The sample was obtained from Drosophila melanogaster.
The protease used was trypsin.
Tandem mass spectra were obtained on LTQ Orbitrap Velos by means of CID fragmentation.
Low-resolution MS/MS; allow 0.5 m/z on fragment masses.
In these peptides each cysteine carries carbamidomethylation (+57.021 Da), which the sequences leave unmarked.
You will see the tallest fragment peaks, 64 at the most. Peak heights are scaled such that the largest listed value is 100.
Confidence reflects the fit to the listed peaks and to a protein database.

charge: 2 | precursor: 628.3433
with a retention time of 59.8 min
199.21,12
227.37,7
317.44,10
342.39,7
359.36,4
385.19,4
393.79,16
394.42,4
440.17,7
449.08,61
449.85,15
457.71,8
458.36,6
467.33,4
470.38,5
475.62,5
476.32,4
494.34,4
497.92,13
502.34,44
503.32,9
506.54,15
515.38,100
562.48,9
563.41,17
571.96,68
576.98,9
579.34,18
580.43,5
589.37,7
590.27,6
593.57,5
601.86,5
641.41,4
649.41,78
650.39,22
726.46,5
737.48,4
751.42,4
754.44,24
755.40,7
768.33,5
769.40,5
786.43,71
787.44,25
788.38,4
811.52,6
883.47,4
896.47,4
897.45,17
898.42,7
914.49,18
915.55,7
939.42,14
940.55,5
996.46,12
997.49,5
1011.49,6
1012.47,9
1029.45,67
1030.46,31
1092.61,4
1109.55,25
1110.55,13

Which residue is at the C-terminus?
The residue is lysine (K).

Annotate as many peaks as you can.
m/z 199.21: a2
m/z 393.79: y7^2
m/z 457.71: y8^2
m/z 502.34: y5
m/z 503.32: y5 13C
m/z 515.38: y9^2
m/z 571.96: y10^2
m/z 579.34: a5
m/z 589.37: b5-18
m/z 649.41: y6
m/z 650.39: y6 13C
m/z 726.46: a6
m/z 737.48: b6-17
m/z 754.44: b6
m/z 755.40: b6 13C
m/z 769.40: y7-17
m/z 786.43: y7
m/z 787.44: y7 13C
m/z 811.52: b7
m/z 896.47: y8-18
m/z 897.45: y8-17
m/z 898.42: y8-17 13C
m/z 914.49: y8
m/z 915.55: y8 13C
m/z 939.42: b8
m/z 940.55: b8 13C
m/z 996.46: b9
m/z 997.49: b9 13C
m/z 1011.49: y9-18
m/z 1012.47: y9-17
m/z 1029.45: y9
m/z 1030.46: y9 13C
m/z 1092.61: b10-17
m/z 1109.55: b10
m/z 1110.55: b10 13C

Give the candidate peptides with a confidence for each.
LLDQHFGQGLK
Match probability: 0.99

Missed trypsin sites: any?
None.

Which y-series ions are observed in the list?
y5, y6, y7, y8, y9 and y10.

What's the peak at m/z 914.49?
The signal at m/z 914.49 corresponds to y8, namely the last 8 residues (QHFGQGLK), charge 1+.

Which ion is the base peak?
It is y9^2 at m/z 515.38: the last 9 residues (DQHFGQGLK), charge 2+.